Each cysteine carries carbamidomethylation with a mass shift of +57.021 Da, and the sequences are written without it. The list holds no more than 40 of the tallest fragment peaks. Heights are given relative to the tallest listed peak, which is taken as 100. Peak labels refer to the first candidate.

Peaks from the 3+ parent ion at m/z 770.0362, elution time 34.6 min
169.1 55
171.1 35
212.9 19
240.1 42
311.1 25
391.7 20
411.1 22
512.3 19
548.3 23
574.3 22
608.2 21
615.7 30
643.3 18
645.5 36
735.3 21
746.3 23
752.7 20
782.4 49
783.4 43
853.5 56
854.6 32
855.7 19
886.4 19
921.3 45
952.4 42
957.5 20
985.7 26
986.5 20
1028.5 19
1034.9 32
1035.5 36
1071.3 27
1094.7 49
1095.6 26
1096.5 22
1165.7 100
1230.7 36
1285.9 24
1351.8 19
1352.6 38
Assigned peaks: {"574.3": "y5+", "645.5": "y6+", "782.4": "y7+", "391.7": "y7++", "853.5": "y8+", "952.4": "y9+", "1094.7": "y11+", "1165.7": "y12+", "1351.8": "y13+", "921.3": "y18++", "985.7": "y19++", "1034.9": "y20++", "169.1": "b2+", "240.1": "b3+", "886.4": "b9+", "957.5": "b10+", "608.2": "b12++", "643.3": "b13++", "512.3": "y10++ or y15-H2O+++", "854.6": "y8+ M+1", "1095.6": "y11+ M+1"}
Matches:
* APAVESSDEAWAAAVAHANAVDR [99%]
Molecular formula: C98H150N30O35 | Theoretical neutral mass: 2307.0880 Da | Precursor error: -0.5 ppm | Share of listed intensity explained: 60% | Bond coverage: 14 of 22 | Measured neutral mass: 2307.087 Da

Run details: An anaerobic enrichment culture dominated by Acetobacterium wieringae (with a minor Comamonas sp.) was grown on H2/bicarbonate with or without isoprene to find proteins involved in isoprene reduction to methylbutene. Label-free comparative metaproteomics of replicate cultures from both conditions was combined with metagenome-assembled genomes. The digestion used trypsin. MS/MS on Orbitrap Fusion Lumos, fragmentation by HCD. Fragment tolerance: 0.5 m/z.